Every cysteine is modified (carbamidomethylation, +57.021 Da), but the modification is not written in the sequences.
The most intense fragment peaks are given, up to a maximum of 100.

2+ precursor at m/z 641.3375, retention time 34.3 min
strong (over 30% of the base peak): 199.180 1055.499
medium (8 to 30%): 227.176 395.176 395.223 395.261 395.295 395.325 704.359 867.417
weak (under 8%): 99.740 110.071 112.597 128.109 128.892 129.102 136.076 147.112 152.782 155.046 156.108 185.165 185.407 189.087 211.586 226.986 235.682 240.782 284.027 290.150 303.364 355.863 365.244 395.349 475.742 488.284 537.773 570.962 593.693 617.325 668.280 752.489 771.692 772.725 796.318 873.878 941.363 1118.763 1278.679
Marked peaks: y1-H2O at 129.10 | Y immonium at 136.08 | y1 at 147.11 | ST internal at 189.09 | a2 at 199.18 | b2 at 227.18 | y4 at 488.28 | y5 at 617.33 | y6 at 704.36 | y7 at 867.42 | y9 at 1055.50
Top hit: IISTYSENNIK (99%)
Chemical formula: C56H92N14O20 | Share of listed intensity explained: 58% | Protein's organism: Schistosoma mansoni

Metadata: Biological source: Schistosoma mansoni. Recorded for this sample: material: esophageal fragment of adult worm; time: adult, 45 days after mouse infection. Proteins were cut into peptides with trypsin. What were the spectra measured on? Q Exactive HF.